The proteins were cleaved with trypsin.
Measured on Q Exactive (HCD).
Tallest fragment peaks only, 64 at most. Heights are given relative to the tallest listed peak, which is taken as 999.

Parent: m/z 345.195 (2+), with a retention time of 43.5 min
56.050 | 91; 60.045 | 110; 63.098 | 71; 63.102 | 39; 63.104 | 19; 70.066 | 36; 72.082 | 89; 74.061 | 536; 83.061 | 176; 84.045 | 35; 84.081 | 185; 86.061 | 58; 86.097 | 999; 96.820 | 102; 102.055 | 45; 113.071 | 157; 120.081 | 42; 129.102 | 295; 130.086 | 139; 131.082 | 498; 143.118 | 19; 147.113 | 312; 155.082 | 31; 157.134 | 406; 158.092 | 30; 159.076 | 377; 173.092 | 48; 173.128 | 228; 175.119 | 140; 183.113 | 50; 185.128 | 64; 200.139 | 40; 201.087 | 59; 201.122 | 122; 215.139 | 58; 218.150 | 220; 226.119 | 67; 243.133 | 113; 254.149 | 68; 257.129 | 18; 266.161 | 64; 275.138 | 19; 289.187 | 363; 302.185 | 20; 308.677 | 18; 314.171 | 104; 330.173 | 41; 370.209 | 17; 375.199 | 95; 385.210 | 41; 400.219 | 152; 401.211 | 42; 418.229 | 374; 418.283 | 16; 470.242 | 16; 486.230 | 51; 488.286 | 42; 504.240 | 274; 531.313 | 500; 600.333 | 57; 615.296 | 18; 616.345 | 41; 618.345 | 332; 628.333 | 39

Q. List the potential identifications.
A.
* ASLEAAK | 99%

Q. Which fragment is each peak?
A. 60.045: Imm-S; 84.045: Imm-E-H2O; 84.081: Imm-K-NH3; 86.097: Imm-L/I; 102.055: Imm-E; 129.102: y1-H2O+; 130.086: y1-NH3+; 131.082: a2+; 147.113: y1+; 159.076: b2+; 173.092: internal EA-CO; 200.139: y2-H2O+; 201.087: internal EA; 201.122: y2-NH3+; 215.139: internal LE-CO; 218.150: y2+; 243.133: internal LE; 254.149: b3-H2O+; 266.161: y5++; 289.187: y3+; 314.171: internal LEA; 385.210: internal LEAA; 400.219: y4-H2O+; 418.229: y4+; 531.313: y5+; 600.333: y6-H2O+; 618.345: y6+

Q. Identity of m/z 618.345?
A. The peak at m/z 618.345 is assigned to y6+, which represents the last 6 residues (SLEAAK), charge 1+.

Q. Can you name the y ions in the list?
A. y1, y2, y3, y4, y5 and y6.